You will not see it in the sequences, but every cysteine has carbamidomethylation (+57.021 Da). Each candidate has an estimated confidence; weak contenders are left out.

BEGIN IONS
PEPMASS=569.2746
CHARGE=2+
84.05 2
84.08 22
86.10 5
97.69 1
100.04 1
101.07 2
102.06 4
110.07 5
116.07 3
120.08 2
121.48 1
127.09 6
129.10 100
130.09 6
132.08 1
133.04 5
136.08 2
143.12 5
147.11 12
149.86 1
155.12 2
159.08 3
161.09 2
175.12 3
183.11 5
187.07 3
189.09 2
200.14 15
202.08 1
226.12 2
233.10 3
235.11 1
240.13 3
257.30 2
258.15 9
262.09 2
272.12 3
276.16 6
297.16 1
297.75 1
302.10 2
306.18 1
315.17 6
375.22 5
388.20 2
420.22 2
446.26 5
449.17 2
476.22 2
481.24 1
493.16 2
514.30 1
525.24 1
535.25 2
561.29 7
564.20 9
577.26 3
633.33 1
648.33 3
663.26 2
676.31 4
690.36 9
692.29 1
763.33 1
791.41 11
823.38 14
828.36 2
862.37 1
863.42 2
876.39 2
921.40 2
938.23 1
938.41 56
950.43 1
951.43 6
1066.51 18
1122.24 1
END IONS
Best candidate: AKDFDDAVEK
How sure: 0.99
Not ruled out: none
Mods: none
Molecular formula: C49H76N12O19
Precursor error: -0.3 ppm
Bond coverage: 9 of 9
Neutral mass: 1136.535 Da
Order taken from the database: none
Ions assigned:
- y1-H2O, 129.10
- y8, 938.41
- imm(K-NH3), 84.08
- y9, 1066.51
- b2, 200.14
- y7, 823.38
- y1, 147.11
- y2-H2O, 258.15
- y5, 561.29
- y1-NH3, 130.09
- b3, 315.17
- y2, 276.16
- y4, 446.26
- b2-NH3, 183.11
- y3, 375.22
- y6, 676.31
- imm(E), 102.06
- internal DA-CO, 159.08
- b5, 577.26
- internal DA, 187.07
- internal FDDA, 449.17
- imm(E-H2O), 84.05
- imm(F), 120.08
- internal DFDD, 493.16
- internal DDA, 302.10
- b6, 692.29
- y9-NH3++, 525.24
- b7, 763.33
- b3-H2O, 297.16

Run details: Sample: Enterobacter cloacae. Experimental condition: strain: ATCC 23355; material: cell lysate; extract: streptavidin enrichment of click-labelled proteins. Protease for the digest: trypsin. Measured on Q Exactive Plus. Charge deconvolution was applied to those fragments whose charge was readable.